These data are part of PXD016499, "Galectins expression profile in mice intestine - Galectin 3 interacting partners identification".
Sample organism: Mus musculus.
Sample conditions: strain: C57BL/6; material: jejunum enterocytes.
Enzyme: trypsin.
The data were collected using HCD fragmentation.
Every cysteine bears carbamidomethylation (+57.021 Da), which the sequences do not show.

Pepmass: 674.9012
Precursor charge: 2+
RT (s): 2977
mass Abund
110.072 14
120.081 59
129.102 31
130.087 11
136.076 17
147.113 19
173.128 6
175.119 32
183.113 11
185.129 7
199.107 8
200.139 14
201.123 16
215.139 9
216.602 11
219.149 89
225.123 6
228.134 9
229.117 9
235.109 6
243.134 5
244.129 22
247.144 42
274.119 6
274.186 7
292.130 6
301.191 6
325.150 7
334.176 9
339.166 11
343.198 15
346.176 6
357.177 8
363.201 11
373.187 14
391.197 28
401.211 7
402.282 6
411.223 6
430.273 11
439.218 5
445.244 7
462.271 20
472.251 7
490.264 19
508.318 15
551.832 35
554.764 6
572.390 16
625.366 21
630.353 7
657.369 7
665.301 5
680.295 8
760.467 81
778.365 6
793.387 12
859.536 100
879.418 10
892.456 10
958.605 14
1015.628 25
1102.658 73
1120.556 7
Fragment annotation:
* 175.119 = y1
* 274.186 = y2
* 402.282 = y3
* 572.390 = y5
* 760.467 = y7
* 859.536 = y8
* 430.273 = y8(2+)
* 958.605 = y9
* 1015.628 = y10
* 508.318 = y10(2+)
* 1102.658 = y11
* 551.832 = y11(2+)
* 625.366 = y12(2+)
* 247.144 = b2
* 334.176 = b3
* 391.197 = b4
* 490.264 = b5
* 373.187 = b4-H2O
* 472.251 = b5-H2O
* 219.149 = a2
* 363.201 = a4
* 462.271 = a5
* 235.109 = int FS
* 244.129 = int SGV
* 274.119 = int FSG-H2O
* 292.130 = int FSG
* 343.198 = int SGVV
* 120.081 = imm(F)
Possible peptides:
  VFSGVVSTGLKVR (confidence 0.99)
PTMs: none
Molecular formula: C61H105N17O17
Theoretical neutral mass: 1347.7874 Da
Cleavages seen: 10 of 12
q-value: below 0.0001
Source protein: Elongation factor 2 (Eef2, P58252)
Protein positions: 416-428
Measured neutral mass: 1347.788 Da